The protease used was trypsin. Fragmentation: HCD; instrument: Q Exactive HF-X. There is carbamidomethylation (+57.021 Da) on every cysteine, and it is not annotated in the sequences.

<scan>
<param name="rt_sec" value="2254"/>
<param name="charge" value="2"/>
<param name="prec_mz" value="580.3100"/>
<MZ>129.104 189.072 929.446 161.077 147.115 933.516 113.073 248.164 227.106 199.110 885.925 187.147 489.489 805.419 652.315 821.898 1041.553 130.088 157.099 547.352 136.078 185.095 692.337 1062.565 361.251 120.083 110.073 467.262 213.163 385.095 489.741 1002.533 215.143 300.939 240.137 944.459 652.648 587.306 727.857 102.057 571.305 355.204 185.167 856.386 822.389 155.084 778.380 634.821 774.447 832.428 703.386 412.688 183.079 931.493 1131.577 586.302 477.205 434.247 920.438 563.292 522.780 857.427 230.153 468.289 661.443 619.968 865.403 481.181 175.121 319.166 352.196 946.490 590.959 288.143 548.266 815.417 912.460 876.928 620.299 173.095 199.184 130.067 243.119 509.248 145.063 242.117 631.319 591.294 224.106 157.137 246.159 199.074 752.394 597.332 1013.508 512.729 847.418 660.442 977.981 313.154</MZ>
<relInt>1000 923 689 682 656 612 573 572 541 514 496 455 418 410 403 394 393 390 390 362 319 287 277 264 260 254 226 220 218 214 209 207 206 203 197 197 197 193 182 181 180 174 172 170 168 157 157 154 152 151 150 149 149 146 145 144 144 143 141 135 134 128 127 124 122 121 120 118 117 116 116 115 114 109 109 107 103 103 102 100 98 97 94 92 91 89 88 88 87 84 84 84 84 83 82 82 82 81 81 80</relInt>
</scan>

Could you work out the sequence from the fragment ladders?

The uncharged mass of the precursor at m/z 580.3100 (2+) is 1158.605 Da.

The y ladder begins at 19.018 (water plus a proton) and is read from the C-terminus:
y1 147.115: +128.097 = K
y2 248.164: +101.049 = T
y3 434.247: +186.083 = W
y4 563.292: +129.045 = E
y5 692.337: +129.045 = E
y6 805.419: +113.082 = L/I
y7 933.516: +128.097 = K
y8 1062.565: +129.049 = E
Final y -> MH+: 97.05 = P

Start at 1.007 (a proton) and follow the b series from the N-terminus:
b2 227.106: +226.099 = possibly E + P (order not shown)
b3 355.204: +128.098 = K
b4 468.289: +113.085 = L/I
b5 597.332: +129.043 = E
b7 912.460: +315.128 = possibly E + W (order not shown)
b8 1013.508: +101.048 = T
Going from the last b ion to the whole peptide (MH+ minus water): 128.09 = K

matched_peptide = PEKLEEWTK; calculated_mass = 1158.592 Da. Caveat: nothing in these steps tells L from I.

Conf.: very strong, 99%
Assignments: Imm-E = 102.057, y(1)-H2O = 129.104, y(1)-NH3 = 130.088, y(1) = 147.115, a(2) = 199.110, b(2) = 227.106, y(2)-H2O = 230.153, y(2) = 248.164, b(3) = 355.204, y(3) = 434.247, y(7)(2+) = 467.262, b(4) = 468.289, y(8)-H2O(2+) = 522.780, y(4) = 563.292, prec-H2O(2+) = 571.305, b(5) = 597.332, y(5) = 692.337, y(6) = 805.419, b(7) = 912.460, y(7) = 933.516, b(8) = 1013.508, y(8) = 1062.565